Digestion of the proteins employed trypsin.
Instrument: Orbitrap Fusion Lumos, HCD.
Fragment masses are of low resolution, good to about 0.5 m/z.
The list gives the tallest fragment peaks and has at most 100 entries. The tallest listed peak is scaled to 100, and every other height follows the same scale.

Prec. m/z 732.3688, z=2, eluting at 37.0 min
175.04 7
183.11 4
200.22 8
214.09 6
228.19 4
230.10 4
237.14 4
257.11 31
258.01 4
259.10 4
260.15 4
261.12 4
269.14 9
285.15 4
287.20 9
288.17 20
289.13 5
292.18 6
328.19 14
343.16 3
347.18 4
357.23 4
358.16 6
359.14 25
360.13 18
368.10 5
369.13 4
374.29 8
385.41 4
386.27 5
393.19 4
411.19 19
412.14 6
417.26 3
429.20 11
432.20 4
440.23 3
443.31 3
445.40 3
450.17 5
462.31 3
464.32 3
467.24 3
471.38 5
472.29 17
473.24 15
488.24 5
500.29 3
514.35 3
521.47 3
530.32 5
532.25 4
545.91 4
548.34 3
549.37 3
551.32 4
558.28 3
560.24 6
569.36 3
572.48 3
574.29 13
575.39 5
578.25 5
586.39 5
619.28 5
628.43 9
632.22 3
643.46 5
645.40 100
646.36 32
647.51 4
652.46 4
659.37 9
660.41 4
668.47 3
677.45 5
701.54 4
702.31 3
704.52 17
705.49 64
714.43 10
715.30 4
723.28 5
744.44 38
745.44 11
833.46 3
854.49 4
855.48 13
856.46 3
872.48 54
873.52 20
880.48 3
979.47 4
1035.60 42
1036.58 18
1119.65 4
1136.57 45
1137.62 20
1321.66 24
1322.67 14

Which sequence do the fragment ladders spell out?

Converting the precursor at m/z 732.3688 (2+) to neutral mass gives 1462.723 Da.

y series, C-terminal end first, starting from the mass of water plus a proton (19.018):
y1 175.04: +156.02 = R
y2 288.17: +113.13 = L/I
y3 417.26: +129.09 = E
y4 548.34: +131.08 = M
y5 645.40: +97.06 = P
y6 744.44: +99.04 = V
y7 872.48: +128.04 = K/Q
y8 1035.60: +163.12 = Y
y9 1136.57: +100.97 = T
y ion 1321.66: +185.09 = a gap that could be A + N, or G + K/Q
Whole peptide (MH+) minus the last y ion: 142.07 = possibly A + A

b series, N-terminal end first, starting from the mass of a proton (1.007):
b2 200.22: +199.21 = a gap that could be A + K/Q
b3 257.11: +56.89 = G
b4 328.19: +71.08 = A
b5 429.20: +101.01 = T

Joining the ladders at b 200.22 and y 1321.66: 57.14 = G

Putting the steps together: <gap 142.07>GGATY(K/Q)VPMELR. This is not a full sequence. Mass does not tell L from I, so L stands for either.

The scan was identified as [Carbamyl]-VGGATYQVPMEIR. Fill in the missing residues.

142.07 Da is [Carbamyl]-V, whose residues add up to 142.074.
Whole peptide: calculated 1462.724 Da, measured 1462.723.

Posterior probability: 0.90
Labelled peaks: 175.04 (y1), 200.22 (b2), 257.11 (b3), 288.17 (y2), 328.19 (b4), 411.19 (b5-H2O), 412.14 (b5-H2O M+1), 417.26 (y3), 429.20 (b5), 530.32 (y4-H2O), 548.34 (y4), 574.29 (b6-H2O), 575.39 (b6-H2O M+1), 645.40 (y5), 646.36 (y5 M+1), 744.44 (y6), 745.44 (y6 M+1), 854.49 (y7-H2O), 855.48 (y7-NH3), 856.46 (y7-NH3 M+1), 872.48 (y7), 873.52 (y7 M+1), 1035.60 (y8), 1036.58 (y8 M+1), 1119.65 (y9-NH3), 1136.57 (y9), 1137.62 (y9 M+1), 1321.66 (y12), 1322.67 (y12 M+1)